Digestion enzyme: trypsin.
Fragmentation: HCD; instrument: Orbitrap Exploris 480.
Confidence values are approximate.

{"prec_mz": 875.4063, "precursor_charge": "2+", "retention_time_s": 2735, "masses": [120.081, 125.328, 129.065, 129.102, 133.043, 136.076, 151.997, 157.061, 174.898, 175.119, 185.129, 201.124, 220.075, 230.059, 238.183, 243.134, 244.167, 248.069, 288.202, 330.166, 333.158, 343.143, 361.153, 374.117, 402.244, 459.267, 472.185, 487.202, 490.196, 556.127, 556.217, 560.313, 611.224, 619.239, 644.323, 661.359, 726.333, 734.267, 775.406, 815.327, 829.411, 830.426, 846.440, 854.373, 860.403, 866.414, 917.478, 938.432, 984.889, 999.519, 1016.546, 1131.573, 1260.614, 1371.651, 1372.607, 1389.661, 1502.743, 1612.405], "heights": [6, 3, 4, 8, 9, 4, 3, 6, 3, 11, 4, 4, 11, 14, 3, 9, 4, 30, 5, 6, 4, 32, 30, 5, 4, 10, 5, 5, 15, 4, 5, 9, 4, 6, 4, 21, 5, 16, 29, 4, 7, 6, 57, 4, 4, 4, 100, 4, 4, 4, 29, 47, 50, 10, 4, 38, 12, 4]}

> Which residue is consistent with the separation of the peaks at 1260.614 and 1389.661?
Peak-to-peak difference 129.047; matches glutamate (E), residue mass 129.043.

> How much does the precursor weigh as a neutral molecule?
1748.798 Da. Working: subtract the proton mass 1.00728 from the m/z, then multiply by 2.

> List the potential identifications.
1) C[+57.0215]SLEEDVAANTTGNLR - 99%

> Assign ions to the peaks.
917.478 y9
846.440 y8
1260.614 y12
1131.573 y11
1389.661 y13
343.143 b3-18
248.069 b2
361.153 b3
1016.546 y10
775.406 y7
661.359 y6
734.267 b6
490.196 b4
230.059 b2-18
1502.743 y14
175.119 y1
220.075 a2
459.267 y4
1371.651 y13-18
243.134 internal-LE
133.043 a1
560.313 y5
829.411 y8-17
619.239 b5
330.166 internal-SLE
374.117 internal-EED
487.202 internal-LEED
472.185 b4-18
288.202 y2
815.327 b7-18
201.124 internal-SL
402.244 y3
999.519 y10-17
333.158 a3

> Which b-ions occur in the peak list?
b2, b3, b4, b5 and b6.

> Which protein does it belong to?
Annexin (GLYMA_11G153800, I1LLC0, Glycine max), residues 130 to 145 (other genes whose proteins hold it: 1).

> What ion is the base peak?
The ion y9 accounts for m/z 917.478: the last 9 residues (AANTTGNLR), charge 1+.